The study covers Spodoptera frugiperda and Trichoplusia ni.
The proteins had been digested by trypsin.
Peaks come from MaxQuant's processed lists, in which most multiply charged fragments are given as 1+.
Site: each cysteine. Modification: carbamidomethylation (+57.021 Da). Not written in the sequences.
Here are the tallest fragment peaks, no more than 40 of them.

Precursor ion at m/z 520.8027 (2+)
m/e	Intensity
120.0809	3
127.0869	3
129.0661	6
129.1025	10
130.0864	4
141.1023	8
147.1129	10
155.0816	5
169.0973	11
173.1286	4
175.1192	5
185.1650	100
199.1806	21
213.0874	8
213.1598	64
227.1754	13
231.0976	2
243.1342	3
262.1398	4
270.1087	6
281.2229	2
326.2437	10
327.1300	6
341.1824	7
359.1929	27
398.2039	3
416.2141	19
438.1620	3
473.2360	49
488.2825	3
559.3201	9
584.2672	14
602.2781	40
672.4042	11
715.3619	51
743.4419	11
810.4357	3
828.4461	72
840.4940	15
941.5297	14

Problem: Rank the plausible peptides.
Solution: VLLLEGGPDK 99%

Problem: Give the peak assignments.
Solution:
internal-GP-28 127.0869
y1-18 129.1025
y1-17 130.0864
y1 147.1129
internal-GP 155.0816
a2 185.1650
internal-LL-28 199.1806
internal-PD 213.0874
b2 213.1598
internal-LL 227.1754
internal-LE 243.1342
y2 262.1398
internal-GPD 270.1087
b3 326.2437
internal-GGPD 327.1300
y3-18 341.1824
y3 359.1929
y4-18 398.2039
y4 416.2141
y5 473.2360
y6-18 584.2672
y6 602.2781
y7 715.3619
y8-18 810.4357
y8 828.4461
y9 941.5297

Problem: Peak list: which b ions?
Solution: b2 and b3.

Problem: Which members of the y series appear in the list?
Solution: y1, y2, y3, y4, y5, y6, y7, y8 and y9.

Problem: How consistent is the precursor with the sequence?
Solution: Using the theoretical m/z of 520.8030, one obtains an error of -0.5 ppm.